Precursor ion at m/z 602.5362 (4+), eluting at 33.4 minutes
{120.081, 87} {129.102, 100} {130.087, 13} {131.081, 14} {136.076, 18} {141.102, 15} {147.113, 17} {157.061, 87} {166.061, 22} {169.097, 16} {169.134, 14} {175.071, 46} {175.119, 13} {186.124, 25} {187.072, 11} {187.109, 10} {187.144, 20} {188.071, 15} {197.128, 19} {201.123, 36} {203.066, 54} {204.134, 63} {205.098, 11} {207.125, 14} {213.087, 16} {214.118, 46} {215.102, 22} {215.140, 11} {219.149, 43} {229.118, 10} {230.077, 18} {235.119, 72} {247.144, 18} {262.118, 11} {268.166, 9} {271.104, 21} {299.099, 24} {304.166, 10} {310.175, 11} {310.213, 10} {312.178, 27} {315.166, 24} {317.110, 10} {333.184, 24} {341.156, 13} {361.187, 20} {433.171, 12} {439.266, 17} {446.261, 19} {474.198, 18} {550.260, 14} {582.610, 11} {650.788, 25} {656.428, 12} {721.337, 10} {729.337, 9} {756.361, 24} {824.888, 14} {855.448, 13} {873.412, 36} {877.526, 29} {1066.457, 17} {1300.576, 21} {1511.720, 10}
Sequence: SDGGVFVPHSENRFPGYDIEGK, 0.90
Modifications: none | Calculated monoisotopic mass: 2406.1240 Da | Error: -3.5 ppm | Bond coverage: 8 of 21 | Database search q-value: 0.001 | Source protein: 60S ribosomal protein (AA0117_g7267, A0A177DFZ5) | Residues: 170-191 | Cleavage: one end was not made by the enzyme
Annotated peaks:
mz,ion
129.102,y1-H2O
120.081,imm. F
204.134,y2
203.066,b2
175.071,a2
214.118,internal GGV
873.412,y15^2
186.124,y2-H2O
299.099,b4-H2O
315.166,y3-H2O
756.361,y13^2
361.187,internal GGVF
446.261,y4
230.077,internal DGG
136.076,imm. Y
147.113,y1
824.888,y14^2
550.260,y14^3
130.087,y1-NH3
433.171,internal PGYD
582.610,y15^3
187.109,y2-NH3
1511.720,y13
721.337,internal PHSENR
317.110,b4
304.166,internal GVF

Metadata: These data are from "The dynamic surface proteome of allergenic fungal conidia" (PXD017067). Protease used: trypsin. The mass spectrometer was Q Exactive.